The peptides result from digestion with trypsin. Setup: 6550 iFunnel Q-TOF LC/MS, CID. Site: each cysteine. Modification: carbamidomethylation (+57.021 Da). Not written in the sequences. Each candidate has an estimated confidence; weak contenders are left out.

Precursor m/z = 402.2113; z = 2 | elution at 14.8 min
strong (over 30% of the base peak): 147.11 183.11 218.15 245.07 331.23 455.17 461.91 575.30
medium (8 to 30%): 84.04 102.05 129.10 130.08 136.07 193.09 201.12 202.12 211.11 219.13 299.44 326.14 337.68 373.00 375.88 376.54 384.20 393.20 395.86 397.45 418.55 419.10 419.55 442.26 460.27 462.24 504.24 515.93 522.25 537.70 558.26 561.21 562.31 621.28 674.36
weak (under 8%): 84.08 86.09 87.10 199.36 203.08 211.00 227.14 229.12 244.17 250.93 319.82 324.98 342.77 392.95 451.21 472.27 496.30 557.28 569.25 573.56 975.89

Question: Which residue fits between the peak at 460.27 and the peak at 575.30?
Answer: Difference 115.03, in line with aspartate (D) (residue mass 115.03).

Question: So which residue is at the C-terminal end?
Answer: Lysine, written K.

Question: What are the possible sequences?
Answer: EVDELAK [0.99]

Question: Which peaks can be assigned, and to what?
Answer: 84.04: imm. E-H2O | 86.09: imm. L/I | 102.05: a1 | 130.08: y1-NH3 | 147.11: y1 | 201.12: a2 | 211.11: b2-H2O | 218.15: y2 | 229.12: b2 | 245.07: int. DE | 326.14: b3-H2O | 331.23: y3 | 337.68: y6++ | 393.20: precursor-H2O++ | 442.26: y4-H2O | 455.17: b4-H2O | 460.27: y4 | 557.28: y5-H2O | 558.26: y5-NH3 | 575.30: y5 | 674.36: y6

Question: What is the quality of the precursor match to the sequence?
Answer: The calculated m/z comes out at 402.2109, for an error of +1.0 ppm.

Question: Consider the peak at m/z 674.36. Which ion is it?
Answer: m/z 674.36: y6, the last 6 residues (VDELAK), charge 1+.

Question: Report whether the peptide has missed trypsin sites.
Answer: Count: 0.